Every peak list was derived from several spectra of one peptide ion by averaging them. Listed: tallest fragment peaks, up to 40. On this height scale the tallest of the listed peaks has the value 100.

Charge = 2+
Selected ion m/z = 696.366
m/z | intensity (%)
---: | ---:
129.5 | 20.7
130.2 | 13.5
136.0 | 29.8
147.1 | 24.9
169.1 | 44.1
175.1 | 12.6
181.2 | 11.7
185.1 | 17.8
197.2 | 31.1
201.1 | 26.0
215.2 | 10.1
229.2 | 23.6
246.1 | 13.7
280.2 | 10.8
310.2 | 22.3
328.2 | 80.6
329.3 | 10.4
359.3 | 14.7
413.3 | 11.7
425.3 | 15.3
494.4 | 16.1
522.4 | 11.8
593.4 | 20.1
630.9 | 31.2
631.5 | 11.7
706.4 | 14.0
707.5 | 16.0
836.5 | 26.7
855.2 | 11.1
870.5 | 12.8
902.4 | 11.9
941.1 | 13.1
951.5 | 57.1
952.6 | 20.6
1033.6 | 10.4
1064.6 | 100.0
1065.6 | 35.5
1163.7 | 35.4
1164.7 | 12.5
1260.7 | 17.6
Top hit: MPVLDEANYLVK
ID confidence: almost certain
Modified residues: none; Chemical formula: C63H102N14O19S; Theoretical neutral mass: 1390.7166 Da; Explained intensity: 68%; Bonds covered: 10 of 11; Residues whose order the peaks leave open: A7-N8
Interpreted peaks: {"y1": 147.1, "y2": 246.1, "y3": 359.3, "y4": 522.4, "y6": 707.5, "y7": 836.5, "y8": 951.5, "y9": 1064.6, "y10": 1163.7, "y11": 1260.7, "y11²⁺": 630.9, "b2": 229.2, "b3": 328.2, "b8": 870.5, "b9": 1033.6, "b3-H2O": 310.2, "a2": 201.1, "a4": 413.3, "Y immonium": 136.0, "y8+i": 952.6, "y9+i": 1065.6, "y10+i": 1164.7}

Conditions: The sample derives from Zea mays. Dissociation method: HCD. Expect fragment mass errors of up to 0.5 m/z.